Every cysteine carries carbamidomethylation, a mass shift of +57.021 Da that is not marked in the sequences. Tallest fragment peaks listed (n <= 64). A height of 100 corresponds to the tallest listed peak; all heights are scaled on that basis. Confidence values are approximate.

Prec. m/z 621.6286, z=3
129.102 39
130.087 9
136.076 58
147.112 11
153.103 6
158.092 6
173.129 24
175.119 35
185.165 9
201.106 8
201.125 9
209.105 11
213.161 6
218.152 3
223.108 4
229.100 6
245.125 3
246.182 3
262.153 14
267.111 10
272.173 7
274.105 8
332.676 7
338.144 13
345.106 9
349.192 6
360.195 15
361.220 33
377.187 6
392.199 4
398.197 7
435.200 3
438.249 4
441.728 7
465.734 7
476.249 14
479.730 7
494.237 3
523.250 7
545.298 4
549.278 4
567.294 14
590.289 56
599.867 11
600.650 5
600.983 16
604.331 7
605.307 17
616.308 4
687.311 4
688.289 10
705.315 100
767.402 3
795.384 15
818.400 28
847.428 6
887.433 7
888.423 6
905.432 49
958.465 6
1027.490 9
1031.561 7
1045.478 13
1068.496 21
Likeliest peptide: TKAHEPMYSIDNDVSR - 98%
Formula: C78H123N23O28S | Calculated mass: 1861.8629 Da | Intensity explained: 71% | Cleavages seen: 12 of 15 | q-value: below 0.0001 | From protein: Dynamin N-terminal domain-containing protein (DPMN_169964, A0A9D4DVC2) | Precursor neutral mass: 1861.864 Da | Residues whose order the peaks leave open: T1-H4
Fragment annotation: y1 175.119; y2 262.153; y3 361.220; y4 476.249; y5 590.289; y6 705.315; y7 818.400; y8 905.432; y9 1068.496; b4 438.249; b5 567.294; b6(2+) 332.676; b7 795.384; b7(2+) 398.197; b8(2+) 479.730; b9 1045.478; b9(2+) 523.250; y1-NH3 158.092; y2-NH3 245.125; y6-H2O 687.311; y6-NH3 688.289; y8-H2O 887.433; y8-NH3 888.423; b5-H2O 549.278; internal-SI-CO 173.129; internal-PM-CO 201.106; internal-SI 201.125; internal-AH 209.105; internal-PM 229.100; internal-HE 267.111; internal-AHE 338.144; internal-DND 345.106; internal-AHEP 435.200; imm(Y) 136.076

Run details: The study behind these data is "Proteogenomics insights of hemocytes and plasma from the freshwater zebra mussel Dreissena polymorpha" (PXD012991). Derived from Dreissena polymorpha. Protease used: trypsin. The data come from Q Exactive.